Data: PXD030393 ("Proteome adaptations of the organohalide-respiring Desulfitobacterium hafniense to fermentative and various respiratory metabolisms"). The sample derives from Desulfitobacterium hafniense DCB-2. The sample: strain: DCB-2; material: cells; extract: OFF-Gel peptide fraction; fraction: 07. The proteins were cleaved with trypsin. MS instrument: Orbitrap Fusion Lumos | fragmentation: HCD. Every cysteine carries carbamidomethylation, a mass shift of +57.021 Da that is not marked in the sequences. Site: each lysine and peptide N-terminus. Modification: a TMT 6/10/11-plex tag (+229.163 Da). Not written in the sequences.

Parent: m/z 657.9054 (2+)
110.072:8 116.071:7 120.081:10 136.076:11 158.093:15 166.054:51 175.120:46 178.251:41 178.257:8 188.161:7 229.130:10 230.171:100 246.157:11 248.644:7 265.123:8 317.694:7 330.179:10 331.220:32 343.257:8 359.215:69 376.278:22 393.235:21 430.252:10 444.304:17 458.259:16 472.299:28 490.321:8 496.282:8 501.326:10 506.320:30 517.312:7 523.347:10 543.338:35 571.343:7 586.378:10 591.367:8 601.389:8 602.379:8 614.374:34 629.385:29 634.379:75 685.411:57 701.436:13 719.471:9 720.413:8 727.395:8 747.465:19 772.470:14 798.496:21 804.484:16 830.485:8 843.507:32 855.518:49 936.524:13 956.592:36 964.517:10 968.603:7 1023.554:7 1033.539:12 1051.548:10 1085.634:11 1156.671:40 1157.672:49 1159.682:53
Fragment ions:
ion	m/z
intact tag	230.171
b(1)	359.215
b(5)	685.411
b(7)	855.518
y(1)	175.120
y(10)	956.592
b(3)	543.338
b(4)	614.374
y(9)	843.507
a(1)	331.220
b(2)	472.299
b(6)	798.496
a(2)	444.304
y(1)-NH3	158.093
y(8)	772.470
y(7)	701.436
y(2)	246.157
y(2)-NH3	229.130
y(3)-NH3	330.179
a(4)	586.378
y(5)	517.312
b(8)	968.603
Likeliest peptide: EIAAALGITAR, 99%
Modifications: only the fixed ones | Molecular formula: C55[13C]4H104N15[15N]O17 | Precursor mass error: +7.0 ppm | Protein: Stage 0 sporulation protein A homolog (Dhaf_0100, B8FY64) | Location: 188-198 | Precursor neutral mass: 1313.796 Da